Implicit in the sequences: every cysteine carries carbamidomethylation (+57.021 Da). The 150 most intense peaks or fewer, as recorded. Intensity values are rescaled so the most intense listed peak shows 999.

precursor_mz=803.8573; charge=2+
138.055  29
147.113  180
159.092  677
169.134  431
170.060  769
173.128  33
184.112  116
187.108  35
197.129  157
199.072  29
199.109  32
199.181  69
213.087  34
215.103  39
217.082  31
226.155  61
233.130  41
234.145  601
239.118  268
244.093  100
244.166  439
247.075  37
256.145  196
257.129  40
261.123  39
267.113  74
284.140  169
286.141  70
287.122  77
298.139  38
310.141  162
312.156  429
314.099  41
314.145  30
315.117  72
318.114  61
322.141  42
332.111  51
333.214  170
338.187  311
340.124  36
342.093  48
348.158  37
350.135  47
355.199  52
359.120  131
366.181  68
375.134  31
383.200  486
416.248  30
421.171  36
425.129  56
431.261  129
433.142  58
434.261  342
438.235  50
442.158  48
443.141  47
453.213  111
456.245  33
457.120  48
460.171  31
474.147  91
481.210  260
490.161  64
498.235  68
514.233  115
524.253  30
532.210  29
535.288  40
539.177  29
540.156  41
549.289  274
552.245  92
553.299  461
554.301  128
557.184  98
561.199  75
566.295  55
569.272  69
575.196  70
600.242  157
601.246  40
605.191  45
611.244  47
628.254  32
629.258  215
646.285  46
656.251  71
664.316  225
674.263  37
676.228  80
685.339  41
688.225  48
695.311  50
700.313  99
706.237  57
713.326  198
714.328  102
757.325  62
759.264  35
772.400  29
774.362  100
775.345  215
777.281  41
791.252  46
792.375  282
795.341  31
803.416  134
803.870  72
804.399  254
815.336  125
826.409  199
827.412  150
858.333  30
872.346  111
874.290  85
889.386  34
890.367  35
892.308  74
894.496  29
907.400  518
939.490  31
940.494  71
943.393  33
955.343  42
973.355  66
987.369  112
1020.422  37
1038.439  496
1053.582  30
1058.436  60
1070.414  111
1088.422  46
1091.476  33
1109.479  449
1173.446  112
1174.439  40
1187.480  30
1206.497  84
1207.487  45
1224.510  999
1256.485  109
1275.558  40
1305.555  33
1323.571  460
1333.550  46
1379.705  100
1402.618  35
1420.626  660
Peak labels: 147.11 y1 | 159.09 imm(W) | 169.13 int PV-CO | 187.11 int VS | 197.13 int PV | 199.07 int DT-H2O | 215.10 int VD | 217.08 int DT | 234.15 y2 | 244.09 int DQ | 247.08 int MD | 256.15 a2 | 284.14 b2 | 286.14 int VDA | 312.16 int PVD | 314.10 int DDT-H2O | 318.11 int DAM | 332.11 int DDT | 333.21 y3 | 359.12 int DQD | 375.13 int MDQ | 416.25 y4-H2O | 433.14 int DAMD | 434.26 y4 | 460.17 int QDDT | 474.15 int DQDD | 490.16 int MDQD | 498.24 b4 | 514.23 int PVDAM | 549.29 y5 | 569.27 b5 | 629.26 int PVDAMD | 664.32 y6 | 700.31 b6 | 774.36 y7-H2O | 775.35 y7-NH3 | 792.38 y7 | 795.34 p-NH3 2+ | 815.34 b7 | 889.39 y8-H2O | 890.37 y8-NH3 | 907.40 y8 | 943.39 b8 | 1020.42 y9-H2O | 1038.44 y9 | 1091.48 y10-H2O | 1109.48 y10 | 1173.45 b10 | 1174.44 b10 M+1 | 1206.50 y11-H2O | 1224.51 y11 | 1256.49 b11-H2O | 1305.56 y12-H2O | 1323.57 y12 | 1402.62 y13-H2O | 1420.63 y13
What it could be:
- WPVDAMDQDDTVSK: 0.99
Modifications: none
Formula: C68H103N17O26S
Stretches of unproven order: none
Further peaks fit a co-eluting peptide: ILPYSHDLIPPDPK, 2+, precursor 802.94. Ions: 244.17 y2 | 456.25 y4 | 553.30 y5 | 826.41 b7 | 894.50 y8 | 939.49 b8

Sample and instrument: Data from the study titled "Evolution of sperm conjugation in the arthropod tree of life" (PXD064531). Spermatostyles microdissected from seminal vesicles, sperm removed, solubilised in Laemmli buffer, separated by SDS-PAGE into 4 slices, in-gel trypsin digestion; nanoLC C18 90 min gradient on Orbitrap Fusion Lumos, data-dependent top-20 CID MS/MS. Experimental condition: organism: Cuerna striata; material: spermatostyles (pooled from several males); extract: SDS-PAGE gel slice, in-gel tryptic digest; fraction: gel slice 3. Protease used: trypsin. The peptides were measured on Orbitrap Fusion Lumos.